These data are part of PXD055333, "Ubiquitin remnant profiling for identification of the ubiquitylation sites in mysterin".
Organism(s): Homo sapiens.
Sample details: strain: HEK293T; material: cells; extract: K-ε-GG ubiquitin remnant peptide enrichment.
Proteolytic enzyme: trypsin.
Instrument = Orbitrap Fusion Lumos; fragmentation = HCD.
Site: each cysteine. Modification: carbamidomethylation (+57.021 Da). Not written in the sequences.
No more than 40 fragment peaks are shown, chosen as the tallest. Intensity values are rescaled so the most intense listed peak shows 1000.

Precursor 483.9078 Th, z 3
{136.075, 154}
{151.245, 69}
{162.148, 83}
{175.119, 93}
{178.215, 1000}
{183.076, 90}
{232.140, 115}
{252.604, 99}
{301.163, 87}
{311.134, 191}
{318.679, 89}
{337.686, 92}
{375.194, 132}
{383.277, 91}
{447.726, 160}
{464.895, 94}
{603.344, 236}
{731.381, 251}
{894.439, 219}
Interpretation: EAQQVYGGK[GG]EAR (0.90)
PTMs: a diglycine remnant of ubiquitin on K9
Formula: C60H96N20O22
Error: +0.5 ppm
Intensity explained: 41%
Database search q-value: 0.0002
From protein: Prostaglandin E synthase 2 (PTGES2, Q9H7Z7)
Taxon: Homo sapiens
Observed mass: 1448.702 Da
Marked peaks:
Imm-Y	136.08
y1	175.12
b2-H2O	183.08
b3-H2O	311.13
y5^2	337.69
y3	375.19
y7^2	447.73
y6	731.38
y7	894.44